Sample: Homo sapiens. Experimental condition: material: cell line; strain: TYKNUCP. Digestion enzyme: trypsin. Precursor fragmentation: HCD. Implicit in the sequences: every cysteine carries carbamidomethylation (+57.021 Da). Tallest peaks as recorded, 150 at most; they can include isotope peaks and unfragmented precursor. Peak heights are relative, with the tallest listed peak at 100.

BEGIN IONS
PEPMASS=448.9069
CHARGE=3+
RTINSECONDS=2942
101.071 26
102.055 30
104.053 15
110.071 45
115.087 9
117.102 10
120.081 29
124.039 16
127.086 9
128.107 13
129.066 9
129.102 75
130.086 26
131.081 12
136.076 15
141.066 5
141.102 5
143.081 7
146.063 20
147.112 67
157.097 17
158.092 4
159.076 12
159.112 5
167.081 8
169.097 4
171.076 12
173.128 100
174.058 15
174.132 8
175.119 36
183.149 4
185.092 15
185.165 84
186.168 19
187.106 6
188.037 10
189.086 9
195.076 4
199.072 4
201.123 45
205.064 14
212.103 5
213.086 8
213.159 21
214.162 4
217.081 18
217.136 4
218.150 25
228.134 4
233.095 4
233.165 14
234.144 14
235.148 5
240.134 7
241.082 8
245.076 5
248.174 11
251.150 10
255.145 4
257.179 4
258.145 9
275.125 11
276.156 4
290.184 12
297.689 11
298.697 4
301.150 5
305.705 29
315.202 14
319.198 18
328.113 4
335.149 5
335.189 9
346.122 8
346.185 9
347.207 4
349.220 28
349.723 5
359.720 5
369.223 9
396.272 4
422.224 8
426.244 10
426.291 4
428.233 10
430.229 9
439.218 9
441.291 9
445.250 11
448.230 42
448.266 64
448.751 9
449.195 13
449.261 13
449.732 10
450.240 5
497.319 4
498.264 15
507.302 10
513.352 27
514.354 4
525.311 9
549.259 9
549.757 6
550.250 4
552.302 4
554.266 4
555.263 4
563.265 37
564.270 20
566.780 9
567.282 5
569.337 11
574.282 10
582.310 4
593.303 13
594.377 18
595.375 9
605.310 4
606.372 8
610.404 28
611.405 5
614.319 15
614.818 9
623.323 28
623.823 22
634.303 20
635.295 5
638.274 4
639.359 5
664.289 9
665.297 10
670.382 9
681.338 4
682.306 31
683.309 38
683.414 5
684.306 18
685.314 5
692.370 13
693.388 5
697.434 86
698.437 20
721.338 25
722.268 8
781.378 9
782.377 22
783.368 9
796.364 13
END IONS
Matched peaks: y1 at 147.112 | y2 at 218.150 | y3 at 319.198 | y5 at 563.265 | y6 at 634.303 | y7 at 721.338 | y11++ at 566.780 | y12++ at 623.323 | b2 at 213.159 | y1-H2O at 129.102 | y1-NH3 at 130.086 | y2-NH3 at 201.123 | y4-H2O at 430.229 | y12-H2O++ at 614.319 | b6-H2O at 606.372 | b7-H2O++ at 347.207 | a2 at 185.165 | int DET-H2O at 328.113 | int DET at 346.122 | imm. E at 102.055 | a2 iso1 at 186.168 | b2 iso1 at 214.162 | y5 iso1 at 564.270 | y11++ iso1 at 567.282 | y12-H2O++ iso1 at 614.818 | y12++ iso1 at 623.823
Rank 1: VLRGPTSADETAK - 0.99
Formula: C56H97N17O21
Monoisotopic mass: 1343.7045 Da
Mass error: -4.2 ppm
Species: Homo sapiens
Residues whose order the peaks leave open: R3-T6, D9-E10